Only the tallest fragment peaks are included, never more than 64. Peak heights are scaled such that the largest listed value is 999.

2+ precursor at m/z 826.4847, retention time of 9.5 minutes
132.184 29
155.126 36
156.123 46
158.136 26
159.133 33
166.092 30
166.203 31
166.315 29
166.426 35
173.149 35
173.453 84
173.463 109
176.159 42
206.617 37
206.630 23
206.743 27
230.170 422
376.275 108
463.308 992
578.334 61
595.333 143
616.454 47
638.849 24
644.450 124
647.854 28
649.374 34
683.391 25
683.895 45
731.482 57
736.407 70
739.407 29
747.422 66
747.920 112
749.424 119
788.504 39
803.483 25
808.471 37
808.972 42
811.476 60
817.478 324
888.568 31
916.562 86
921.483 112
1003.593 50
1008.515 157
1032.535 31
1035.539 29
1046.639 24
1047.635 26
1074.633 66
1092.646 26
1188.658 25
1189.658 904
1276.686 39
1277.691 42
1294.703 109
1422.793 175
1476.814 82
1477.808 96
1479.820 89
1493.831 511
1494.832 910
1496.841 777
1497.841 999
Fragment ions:
y1 +K(+229.16) 376.275
y2 +S 463.308
y3 +D 578.334
y4 +A 649.374
y5 +S 736.407
y7 +GQ 921.483
y8 +S 1008.515
y9++ +K(+229.16) 683.391
b2 +(+229.16)-GK(+229.16) 644.450
b3 +S 731.482
b4 +G 788.504
b5 +Q 916.562
b6 +S 1003.593
b7 +A 1074.633
b8 +D 1189.658
b8++ 595.333
b9 +S 1276.686
b9++ 638.849
a2 616.454
a5 888.568
a7 1046.639
precursor-H2O++ 817.478
intact tag 230.170
a7 13C 1047.635
b9 13C 1277.691
Best hit: (+229.16)-GK(+229.16)SGQSADSK(+229.16) - 99%
Mods: a TMT 6/10/11-plex tag on the N-terminus, a TMT 6/10/11-plex tag on K2 and a TMT 6/10/11-plex tag on K10; Elemental formula: C61[13C]12H125N16[15N]3O23; Calculated mass: 1650.9509 Da; From protein: Semenogelin-2 (SEMG2, Q02383); Protein positions: 525-534; Observed mass: 1650.955 Da; Stretches of unproven order: none

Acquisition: The sample was prepared from Homo sapiens. Experimental condition: material: sperm from semen; clinical group: normal. Proteolysis was carried out with trypsin. Fragmentation: HCD; instrument: Orbitrap Fusion.